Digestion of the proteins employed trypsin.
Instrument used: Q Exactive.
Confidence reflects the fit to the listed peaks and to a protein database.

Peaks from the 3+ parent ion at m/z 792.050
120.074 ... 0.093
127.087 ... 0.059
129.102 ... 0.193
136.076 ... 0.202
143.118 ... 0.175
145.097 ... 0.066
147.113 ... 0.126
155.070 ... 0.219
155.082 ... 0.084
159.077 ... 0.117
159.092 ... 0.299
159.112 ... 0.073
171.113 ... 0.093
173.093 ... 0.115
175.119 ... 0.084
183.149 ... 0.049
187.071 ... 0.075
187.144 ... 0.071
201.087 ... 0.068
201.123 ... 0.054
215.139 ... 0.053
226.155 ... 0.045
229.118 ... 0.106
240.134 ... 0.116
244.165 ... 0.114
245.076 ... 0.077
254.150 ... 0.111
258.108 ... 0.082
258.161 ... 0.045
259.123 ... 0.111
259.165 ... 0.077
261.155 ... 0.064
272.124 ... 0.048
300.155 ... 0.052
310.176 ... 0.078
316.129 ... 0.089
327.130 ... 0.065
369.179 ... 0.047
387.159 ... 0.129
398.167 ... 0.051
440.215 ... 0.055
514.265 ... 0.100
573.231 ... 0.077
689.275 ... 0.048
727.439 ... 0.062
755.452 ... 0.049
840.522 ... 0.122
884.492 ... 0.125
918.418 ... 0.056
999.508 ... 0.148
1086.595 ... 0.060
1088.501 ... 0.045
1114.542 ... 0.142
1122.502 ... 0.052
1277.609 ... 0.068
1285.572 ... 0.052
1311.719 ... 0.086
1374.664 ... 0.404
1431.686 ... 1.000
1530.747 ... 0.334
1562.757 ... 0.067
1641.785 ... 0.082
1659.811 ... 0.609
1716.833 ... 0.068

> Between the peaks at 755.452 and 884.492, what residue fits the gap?
The step is 129.040; glutamate (E) has residue mass 129.043 and matches it.

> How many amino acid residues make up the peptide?
21 amino acid residues.

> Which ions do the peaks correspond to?
- 1431.69: y12
- 1374.66: y11
- 1530.75: y13
- 159.09: imm(W)
- 136.08: imm(Y)
- 129.10: y1-H2O
- 143.12: internal LG-CO
- 999.51: y8
- 1114.54: y9
- 147.11: y1
- 884.49: y7
- 159.08: b2
- 173.09: internal AE-CO
- 244.17: a3
- 254.15: b3-H2O
- 229.12: internal ID
- 514.27: y4
- 171.11: internal LG
- 316.13: internal EW
- 155.08: internal GP
- 258.11: internal DAA
- 310.18: y2
- 245.08: internal DE
- 187.07: internal DA
- 187.14: internal TI-CO
- 1277.61: y10
- 201.09: internal AE
- 1716.83: y14
- 127.09: internal GP-CO
- 440.22: b5-H2O
- 201.12: internal ID-CO
- 215.14: internal TI
- 300.16: internal IDA
- 755.45: y6
- 272.12: internal AAE
- 369.18: b4-H2O

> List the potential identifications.
GTIDAAEWVGPYDDEKLGFYK
Chance of being right: 0.99

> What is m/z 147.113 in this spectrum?
m/z 147.113 is y1: the last residue (K), charge 1+.

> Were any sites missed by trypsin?
1, namely after K16.

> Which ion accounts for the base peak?
The peak at m/z 1431.686 is y12: the last 12 residues (GPYDDEKLGFYK), charge 1+.

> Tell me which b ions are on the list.
b2.